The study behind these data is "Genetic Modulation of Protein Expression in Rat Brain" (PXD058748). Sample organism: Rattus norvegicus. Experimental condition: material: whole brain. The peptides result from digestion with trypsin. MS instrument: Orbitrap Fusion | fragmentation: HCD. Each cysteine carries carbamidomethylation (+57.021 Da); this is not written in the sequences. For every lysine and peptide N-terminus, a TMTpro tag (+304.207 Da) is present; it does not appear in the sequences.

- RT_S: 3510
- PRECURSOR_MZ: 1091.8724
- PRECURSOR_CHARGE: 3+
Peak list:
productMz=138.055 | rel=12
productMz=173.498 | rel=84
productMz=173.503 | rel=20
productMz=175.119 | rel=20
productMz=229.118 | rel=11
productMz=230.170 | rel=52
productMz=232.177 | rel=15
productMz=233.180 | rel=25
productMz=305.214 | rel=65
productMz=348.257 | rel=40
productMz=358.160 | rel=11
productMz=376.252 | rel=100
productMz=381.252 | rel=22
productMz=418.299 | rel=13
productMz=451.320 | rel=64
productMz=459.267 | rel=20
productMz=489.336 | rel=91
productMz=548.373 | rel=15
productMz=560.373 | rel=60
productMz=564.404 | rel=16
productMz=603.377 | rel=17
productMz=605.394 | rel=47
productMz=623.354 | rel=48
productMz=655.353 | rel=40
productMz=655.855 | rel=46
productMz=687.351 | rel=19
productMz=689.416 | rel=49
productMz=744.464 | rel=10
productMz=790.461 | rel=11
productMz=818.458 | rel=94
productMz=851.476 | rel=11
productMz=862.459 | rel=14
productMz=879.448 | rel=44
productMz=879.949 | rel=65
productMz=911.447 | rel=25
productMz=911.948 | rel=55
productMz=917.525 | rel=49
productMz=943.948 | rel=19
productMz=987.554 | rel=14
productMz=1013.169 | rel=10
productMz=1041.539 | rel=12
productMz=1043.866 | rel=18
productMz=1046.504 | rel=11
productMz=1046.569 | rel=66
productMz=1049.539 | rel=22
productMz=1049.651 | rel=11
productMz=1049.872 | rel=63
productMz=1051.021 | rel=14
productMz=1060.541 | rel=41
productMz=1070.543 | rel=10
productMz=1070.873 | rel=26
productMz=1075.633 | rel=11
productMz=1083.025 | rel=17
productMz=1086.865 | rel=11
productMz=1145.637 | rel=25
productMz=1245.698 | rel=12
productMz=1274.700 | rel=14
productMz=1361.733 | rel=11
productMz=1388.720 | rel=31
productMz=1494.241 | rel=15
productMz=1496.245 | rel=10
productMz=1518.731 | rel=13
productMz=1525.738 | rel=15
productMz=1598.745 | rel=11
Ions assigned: y1 (451.320), y3 (605.394), y4++ (381.252), y9++ (687.351), b1 (376.252), b2 (489.336), b3 (560.373), b4 (689.416), b5 (818.458), b6 (917.525), b7 (1046.569), b8 (1145.637), b10 (1388.720), y4-NH3 (744.464), y9-CH4SO++ (655.353), a1 (348.257), a5 (790.461), prec-CH4SO+++ (1070.543), internal-EEV (358.160), whole tag (305.214), y9-CH4SO++ isotope (655.855), prec-CH4SO+++ isotope (1070.873)
Best match: ALAEEVEVQDGPNEDGNM[+15.9949]FM[+15.9949]RPGK [very high]
Molecular formula: C126[13C]14H223N33[15N]4O48S2; Calculated mass: 3272.5939 Da; Cleavages seen: 13 of 23; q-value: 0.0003; Order not fixed by the main ion series: Q9-D10, G11-D15, G16-M20, P22-G23